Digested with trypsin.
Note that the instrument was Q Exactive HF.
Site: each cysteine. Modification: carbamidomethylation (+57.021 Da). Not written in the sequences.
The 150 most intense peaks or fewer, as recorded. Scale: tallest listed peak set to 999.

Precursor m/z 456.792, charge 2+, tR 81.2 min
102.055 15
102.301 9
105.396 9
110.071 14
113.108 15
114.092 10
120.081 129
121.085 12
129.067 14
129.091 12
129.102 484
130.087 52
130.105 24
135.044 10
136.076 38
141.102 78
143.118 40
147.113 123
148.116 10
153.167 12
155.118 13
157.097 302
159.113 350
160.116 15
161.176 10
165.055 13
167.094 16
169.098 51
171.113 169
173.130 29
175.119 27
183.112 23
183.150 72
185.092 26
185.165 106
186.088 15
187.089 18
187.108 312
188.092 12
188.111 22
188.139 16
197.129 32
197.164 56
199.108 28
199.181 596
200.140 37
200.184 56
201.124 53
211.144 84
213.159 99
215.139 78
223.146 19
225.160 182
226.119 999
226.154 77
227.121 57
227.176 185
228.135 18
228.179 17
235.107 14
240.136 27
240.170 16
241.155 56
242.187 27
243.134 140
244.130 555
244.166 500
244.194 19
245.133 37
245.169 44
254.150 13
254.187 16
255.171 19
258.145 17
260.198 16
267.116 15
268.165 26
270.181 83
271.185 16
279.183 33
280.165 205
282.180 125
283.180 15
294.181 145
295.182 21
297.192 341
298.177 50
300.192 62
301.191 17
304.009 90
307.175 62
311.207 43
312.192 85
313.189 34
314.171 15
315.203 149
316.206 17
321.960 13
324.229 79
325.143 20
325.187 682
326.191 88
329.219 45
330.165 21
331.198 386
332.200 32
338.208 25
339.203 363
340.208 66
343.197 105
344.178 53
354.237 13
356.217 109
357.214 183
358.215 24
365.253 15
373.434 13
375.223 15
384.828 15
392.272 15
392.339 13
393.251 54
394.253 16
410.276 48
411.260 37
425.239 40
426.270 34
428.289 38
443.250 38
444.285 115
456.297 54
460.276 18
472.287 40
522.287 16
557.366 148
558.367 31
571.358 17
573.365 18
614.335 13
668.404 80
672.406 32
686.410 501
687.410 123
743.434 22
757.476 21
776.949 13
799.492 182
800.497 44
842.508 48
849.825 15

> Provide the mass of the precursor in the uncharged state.
911.569 Da, where the mass equals 2 times (m/z − 1.00728).

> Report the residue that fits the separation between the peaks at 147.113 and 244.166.
The step is 97.053; proline (P) has residue mass 97.053 and matches it.

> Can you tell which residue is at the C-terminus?
K, lysine.

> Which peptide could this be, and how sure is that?
LLEIISPK (firm, 99%)

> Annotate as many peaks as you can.
102.055,imm E
129.102,y1-H2O
130.087,y1-NH3
130.105,y1-H2O isotope
147.113,y1
148.116,y1 isotope
199.181,a2
200.184,a2 isotope
226.154,y2-H2O
227.176,b2
228.179,b2 isotope
244.166,y2
245.169,y2 isotope
270.181,y5-H2O++
280.165,int. ISP-H2O
298.177,int. ISP
313.189,y3-H2O
314.171,y3-NH3
331.198,y3
332.200,y3 isotope
338.208,b3-H2O
356.217,b3
411.260,int. IISP
426.270,y4-H2O
443.250,int. EIIS
444.285,y4
557.366,y5
558.367,y5 isotope
668.404,y6-H2O
686.410,y6
687.410,y6 isotope
799.492,y7
800.497,y7 isotope

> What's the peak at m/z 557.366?
The ion y5 accounts for m/z 557.366: the last 5 residues (IISPK), charge 1+.

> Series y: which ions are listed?
y1, y2, y3, y4, y5, y6 and y7.